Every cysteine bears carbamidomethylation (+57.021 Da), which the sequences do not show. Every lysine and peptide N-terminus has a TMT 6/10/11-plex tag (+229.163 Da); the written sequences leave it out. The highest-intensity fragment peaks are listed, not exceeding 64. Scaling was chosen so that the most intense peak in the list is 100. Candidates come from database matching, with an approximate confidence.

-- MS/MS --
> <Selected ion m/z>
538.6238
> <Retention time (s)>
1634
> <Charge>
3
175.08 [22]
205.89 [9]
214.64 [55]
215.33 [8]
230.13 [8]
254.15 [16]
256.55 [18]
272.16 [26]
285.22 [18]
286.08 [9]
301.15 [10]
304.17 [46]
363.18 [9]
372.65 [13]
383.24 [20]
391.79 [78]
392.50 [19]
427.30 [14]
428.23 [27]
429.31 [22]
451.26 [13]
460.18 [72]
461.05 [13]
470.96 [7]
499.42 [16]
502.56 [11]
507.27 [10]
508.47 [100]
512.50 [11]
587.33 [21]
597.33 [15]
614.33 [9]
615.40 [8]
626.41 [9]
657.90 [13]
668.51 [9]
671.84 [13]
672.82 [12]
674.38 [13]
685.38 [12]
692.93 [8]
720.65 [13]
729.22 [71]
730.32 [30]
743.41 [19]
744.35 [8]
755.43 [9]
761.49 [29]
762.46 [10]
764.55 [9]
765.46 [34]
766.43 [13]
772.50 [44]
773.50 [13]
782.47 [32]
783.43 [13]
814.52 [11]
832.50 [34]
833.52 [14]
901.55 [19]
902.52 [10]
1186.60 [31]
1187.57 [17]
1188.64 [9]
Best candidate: AQTGSSAPAADRPR
Match confidence: 0.99
Modified residues: only the fixed ones
Formula: C63[13C]4H113N22[15N]O23
Calculated mass: 1612.8484 Da
Precursor mass error: +0.7 ppm
Explained intensity: 41%
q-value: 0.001
From protein: Casein kinase I (PECAL_4P00170, A0A8J2SU31)
Taxon: Pelagomonas calceolata
Neutral mass: 1612.850 Da
Peak annotations: 391.79 y7^2, 214.64 y3^2, 832.50 b7, 782.47 y7, 1186.60 b11, 761.49 b6, 428.23 y3, 272.16 y2, 175.08 y1, 587.33 b4, 743.41 b6-18, 1187.57 b11 M+1, 254.15 y2-18, 597.33 y5-17, 833.52 b7 M+1, 427.30 y8^2, 783.43 y7 M+1, 671.84 b12^2, 674.38 b5, 720.65 b13^2, 685.38 y6, 762.46 b6 M+1, 301.15 b1, 614.33 y5, 470.96 y9^2

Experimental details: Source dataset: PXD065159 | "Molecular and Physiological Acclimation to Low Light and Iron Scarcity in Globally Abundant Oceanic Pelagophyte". organism=Pelagomonas calceolata. Sample details: strain: CCMP1756; material: cells; medium: Aquil synthetic seawater; mixed conditions: iron replete, deplete and resupply at high and low light, day and night, plus pooled reference; fraction: 10. The digesting enzyme was trypsin. Mass spectrometer LTQ Orbitrap Velos, fragmentation CID. MS2 resolution: low (0.5 m/z tolerance).